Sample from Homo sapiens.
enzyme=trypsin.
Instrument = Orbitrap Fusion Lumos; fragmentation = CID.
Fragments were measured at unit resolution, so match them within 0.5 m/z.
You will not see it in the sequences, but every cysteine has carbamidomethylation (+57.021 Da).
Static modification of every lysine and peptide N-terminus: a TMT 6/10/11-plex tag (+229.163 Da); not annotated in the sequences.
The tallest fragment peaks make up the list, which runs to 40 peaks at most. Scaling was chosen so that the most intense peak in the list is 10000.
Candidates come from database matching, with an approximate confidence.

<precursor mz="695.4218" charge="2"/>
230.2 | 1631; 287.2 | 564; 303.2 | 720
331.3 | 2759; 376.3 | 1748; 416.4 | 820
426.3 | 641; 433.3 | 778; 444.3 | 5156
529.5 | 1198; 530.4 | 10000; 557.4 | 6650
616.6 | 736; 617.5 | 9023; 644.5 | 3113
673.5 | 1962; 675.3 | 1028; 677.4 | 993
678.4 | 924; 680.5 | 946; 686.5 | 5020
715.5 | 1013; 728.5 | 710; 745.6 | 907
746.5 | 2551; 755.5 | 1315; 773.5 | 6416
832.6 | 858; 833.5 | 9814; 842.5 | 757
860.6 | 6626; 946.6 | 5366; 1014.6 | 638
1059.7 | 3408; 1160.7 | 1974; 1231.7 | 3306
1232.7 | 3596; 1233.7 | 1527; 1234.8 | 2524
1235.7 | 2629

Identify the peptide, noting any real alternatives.
TLLSESPGK (secure)

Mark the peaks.
303.2: a1
331.3: b1
376.3: y1
416.4: a2 or y2-NH3
426.3: b2-H2O
433.3: y2
444.3: b2
529.5: a3
530.4: y3
557.4: b3
616.6: a4
617.5: y4
644.5: b4
686.5: prec-H2O 2+
728.5: y5-H2O
745.6: a5
746.5: y5
755.5: b5-H2O
773.5: b5
832.6: a6
833.5: y6
842.5: b6-H2O
860.6: b6
946.6: y7
1014.6: b8
1059.7: y8